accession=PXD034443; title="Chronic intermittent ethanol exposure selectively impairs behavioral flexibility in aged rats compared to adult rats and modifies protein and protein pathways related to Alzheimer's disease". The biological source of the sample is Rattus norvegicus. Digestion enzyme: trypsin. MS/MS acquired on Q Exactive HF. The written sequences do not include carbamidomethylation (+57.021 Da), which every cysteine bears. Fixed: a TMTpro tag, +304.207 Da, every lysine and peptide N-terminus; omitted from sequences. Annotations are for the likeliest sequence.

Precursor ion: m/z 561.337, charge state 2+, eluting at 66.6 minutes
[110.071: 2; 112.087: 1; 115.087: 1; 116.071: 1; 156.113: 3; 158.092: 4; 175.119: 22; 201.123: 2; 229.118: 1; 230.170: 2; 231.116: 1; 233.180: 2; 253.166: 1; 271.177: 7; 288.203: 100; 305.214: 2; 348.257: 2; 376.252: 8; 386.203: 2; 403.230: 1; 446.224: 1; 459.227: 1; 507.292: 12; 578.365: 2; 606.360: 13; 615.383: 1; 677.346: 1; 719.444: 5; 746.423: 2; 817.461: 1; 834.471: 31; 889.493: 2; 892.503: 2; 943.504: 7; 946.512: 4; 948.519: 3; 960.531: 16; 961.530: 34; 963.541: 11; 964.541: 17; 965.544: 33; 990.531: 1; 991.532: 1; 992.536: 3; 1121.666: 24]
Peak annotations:
175.119  y1 +R
288.203  y2 +L
403.230  y3 +D
615.383  y5 +VL
746.423  y6 +M
376.252  b1 +A
507.292  b2 +M
606.360  b3 +V
719.444  b4 +L
834.471  b5 +D
158.092  y1-NH3
271.177  y2-NH3
386.203  y3-NH3
348.257  a1
578.365  a3
1121.666  prec
201.123  internal LD-CO
229.118  internal LD
231.116  internal MV
459.227  internal MVLD
112.087  immonium R-NH3
305.214  tag ion
Candidates, best first:
  AMVLDLR - very strong, 99%
Chemical formula: C43[13C]7H89N11[15N]2O13S | Theoretical neutral mass: 1120.6599 Da | Intensity explained: 62% | Bonds covered: 6 of 6 | Neutral mass: 1120.659 Da | Order taken from the database: none